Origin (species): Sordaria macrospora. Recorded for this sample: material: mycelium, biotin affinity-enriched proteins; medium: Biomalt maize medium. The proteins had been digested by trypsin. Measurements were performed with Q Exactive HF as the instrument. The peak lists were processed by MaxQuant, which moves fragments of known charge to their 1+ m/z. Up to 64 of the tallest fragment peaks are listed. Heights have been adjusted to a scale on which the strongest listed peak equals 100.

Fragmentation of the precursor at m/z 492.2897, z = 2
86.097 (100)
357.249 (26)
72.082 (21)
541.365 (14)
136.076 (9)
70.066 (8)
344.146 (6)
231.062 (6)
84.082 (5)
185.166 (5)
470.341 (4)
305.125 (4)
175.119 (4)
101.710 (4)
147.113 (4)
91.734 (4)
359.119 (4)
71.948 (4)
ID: DDLVALPLK [0.99]
Mods: none
Formula: C45H78N10O14
Theoretical neutral mass: 982.5699 Da
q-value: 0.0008
Protein: 60S ribosomal export protein NMD3 (SMACR_03749, A0A8S8ZFV9)
Protein positions: 348-356
Protein's organism: Sordaria macrospora
Order not fixed by the main ion series: V4-L6, P7-L8
Identified fragments: 147.113 y1+ | 357.249 y3+ | 231.062 b2+ | 344.146 b3+ | 70.066 imm(P) | 72.082 imm(V) | 84.082 imm(K-NH3) | 86.097 imm(L/I)